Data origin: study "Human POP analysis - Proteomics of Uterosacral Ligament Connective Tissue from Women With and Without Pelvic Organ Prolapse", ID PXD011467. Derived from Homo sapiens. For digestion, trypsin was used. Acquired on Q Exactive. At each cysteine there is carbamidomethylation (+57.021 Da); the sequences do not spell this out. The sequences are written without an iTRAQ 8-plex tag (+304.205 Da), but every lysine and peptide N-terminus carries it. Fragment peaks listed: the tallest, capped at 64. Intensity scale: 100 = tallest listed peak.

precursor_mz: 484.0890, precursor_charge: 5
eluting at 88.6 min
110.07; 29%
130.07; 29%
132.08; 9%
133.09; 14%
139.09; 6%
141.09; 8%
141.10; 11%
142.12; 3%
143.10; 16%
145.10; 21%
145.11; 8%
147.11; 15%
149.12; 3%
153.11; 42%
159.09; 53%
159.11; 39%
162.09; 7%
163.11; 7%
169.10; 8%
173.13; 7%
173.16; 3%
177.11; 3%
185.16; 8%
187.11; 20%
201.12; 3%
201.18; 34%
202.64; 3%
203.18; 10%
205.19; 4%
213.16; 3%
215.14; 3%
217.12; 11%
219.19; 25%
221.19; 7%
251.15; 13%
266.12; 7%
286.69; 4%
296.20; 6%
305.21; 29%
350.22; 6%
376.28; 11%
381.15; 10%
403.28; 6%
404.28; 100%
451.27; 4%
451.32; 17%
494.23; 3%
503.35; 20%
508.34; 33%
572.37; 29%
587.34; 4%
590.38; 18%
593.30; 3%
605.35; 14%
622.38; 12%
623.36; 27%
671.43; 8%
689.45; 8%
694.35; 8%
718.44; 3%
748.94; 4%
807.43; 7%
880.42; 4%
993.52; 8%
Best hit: VVSVLTVLHQDWLNGK, 0.90
Elemental formula: C97[13C]14H182N28[15N]2O29; Cleavages seen: 7 of 15; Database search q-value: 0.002
Fragment annotation: y1 = 451.32; y2 = 508.34; y3 = 622.38; b1 = 404.28; b2 = 503.35; b3 = 590.38; b4 = 689.45; y3-NH3 = 605.35; y4-NH3 = 718.44; b3-H2O = 572.37; b4-H2O = 671.43; a1 = 376.28; internal VLH = 350.22; internal HQD = 381.15; internal LHQD = 494.23; immonium H = 110.07; immonium W = 159.09; intact tag = 305.21